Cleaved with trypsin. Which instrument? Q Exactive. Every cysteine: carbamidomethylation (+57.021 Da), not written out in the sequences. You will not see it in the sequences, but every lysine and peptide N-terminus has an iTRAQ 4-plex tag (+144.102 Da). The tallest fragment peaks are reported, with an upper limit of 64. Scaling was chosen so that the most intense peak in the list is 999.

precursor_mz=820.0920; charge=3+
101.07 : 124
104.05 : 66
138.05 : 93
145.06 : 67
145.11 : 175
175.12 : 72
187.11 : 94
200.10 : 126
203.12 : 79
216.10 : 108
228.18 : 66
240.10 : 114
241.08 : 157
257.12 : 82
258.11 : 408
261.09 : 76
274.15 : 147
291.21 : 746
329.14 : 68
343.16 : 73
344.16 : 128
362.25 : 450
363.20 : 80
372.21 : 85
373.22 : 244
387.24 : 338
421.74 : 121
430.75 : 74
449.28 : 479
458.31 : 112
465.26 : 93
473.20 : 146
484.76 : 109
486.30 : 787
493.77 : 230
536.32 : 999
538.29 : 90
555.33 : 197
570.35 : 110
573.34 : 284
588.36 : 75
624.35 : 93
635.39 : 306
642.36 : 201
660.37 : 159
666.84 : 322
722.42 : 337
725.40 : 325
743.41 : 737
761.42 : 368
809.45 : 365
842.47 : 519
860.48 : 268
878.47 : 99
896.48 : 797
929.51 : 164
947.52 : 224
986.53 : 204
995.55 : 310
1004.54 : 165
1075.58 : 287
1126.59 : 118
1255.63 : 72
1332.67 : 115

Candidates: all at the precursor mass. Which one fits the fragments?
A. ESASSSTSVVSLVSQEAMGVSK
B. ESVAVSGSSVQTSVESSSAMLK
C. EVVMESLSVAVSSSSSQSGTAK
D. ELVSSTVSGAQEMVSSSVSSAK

D fits best. Tally of matched b and y ions: 2 for A, 2 for B, 4 for C and 22 for D.

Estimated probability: 0.99
Ions assigned: 101.07 = imm. Q | 104.05 = imm. M | 145.06 = internal SG | 145.11 = tag ion | 187.11 = internal VS | 200.10 = internal AQ | 216.10 = internal SGA | 240.10 = internal QE-H2O | 257.12 = internal GAQ | 258.11 = internal QE | 261.09 = internal EM | 274.15 = b1 | 291.21 = y1 | 329.14 = internal AQE | 344.16 = internal SGAQ | 362.25 = y2 | 387.24 = b2 | 449.28 = y3 | 458.31 = a3 | 486.30 = b3 | 536.32 = y4 | 555.33 = b4-H2O | 573.34 = b4 | 635.39 = y5 | 642.36 = b5-H2O | 660.37 = b5 | 722.42 = y6 | 743.41 = b6-H2O | 761.42 = b6 | 809.45 = y7 | 842.47 = b7-H2O | 860.48 = b7 | 878.47 = y8-H2O | 896.48 = y8 | 929.51 = b8-H2O | 947.52 = b8 | 986.53 = b9-H2O | 995.55 = y9 | 1004.54 = b9 | 1075.58 = b10 | 1126.59 = y10 | 1255.63 = y11 | 1332.67 = b12